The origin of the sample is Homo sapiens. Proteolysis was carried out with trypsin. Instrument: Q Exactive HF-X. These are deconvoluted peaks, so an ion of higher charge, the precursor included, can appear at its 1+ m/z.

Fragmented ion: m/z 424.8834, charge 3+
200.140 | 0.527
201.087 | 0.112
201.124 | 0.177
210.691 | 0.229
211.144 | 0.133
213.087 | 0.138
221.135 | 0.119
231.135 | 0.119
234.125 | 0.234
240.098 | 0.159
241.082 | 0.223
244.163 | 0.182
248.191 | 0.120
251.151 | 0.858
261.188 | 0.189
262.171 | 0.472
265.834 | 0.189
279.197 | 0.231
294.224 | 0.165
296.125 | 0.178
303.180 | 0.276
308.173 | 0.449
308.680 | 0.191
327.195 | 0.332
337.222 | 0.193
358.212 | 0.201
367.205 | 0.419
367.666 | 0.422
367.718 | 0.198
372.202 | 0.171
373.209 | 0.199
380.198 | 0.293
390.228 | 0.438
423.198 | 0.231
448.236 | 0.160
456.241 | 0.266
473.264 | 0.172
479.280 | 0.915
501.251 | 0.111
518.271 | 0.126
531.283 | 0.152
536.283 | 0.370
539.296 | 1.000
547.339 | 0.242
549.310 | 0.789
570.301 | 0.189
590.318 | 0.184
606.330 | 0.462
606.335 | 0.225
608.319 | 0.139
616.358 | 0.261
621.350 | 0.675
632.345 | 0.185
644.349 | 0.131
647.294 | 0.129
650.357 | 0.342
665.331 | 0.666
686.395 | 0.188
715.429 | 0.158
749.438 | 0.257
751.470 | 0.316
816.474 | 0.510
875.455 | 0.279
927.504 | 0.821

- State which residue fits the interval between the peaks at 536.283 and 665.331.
  A difference of 129.048 is observed; it matches glutamate (E), residue mass 129.043.

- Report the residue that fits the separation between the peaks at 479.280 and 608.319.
  Taking the difference yields 129.039, in agreement with glutamate (E), residue mass 129.043.

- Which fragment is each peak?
  y2: 279.197
y4: 479.280
y5: 608.319
b2: 251.151
b3: 308.173
b5: 536.283
b6: 665.331
y2-H2O: 261.188
y2-NH3: 262.171
y3-H2O: 390.228
y4-H2O²⁺: 231.135
b5-H2O: 518.271
HGLD internal: 423.198

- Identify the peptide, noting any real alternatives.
  - LHGLDEEAEQK[+4.0251] 0.99

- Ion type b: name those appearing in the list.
  b2, b3, b5 and b6.

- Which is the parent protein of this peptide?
  DNA replication licensing factor MCM4 (MCM4, P33991), residues 429 to 439.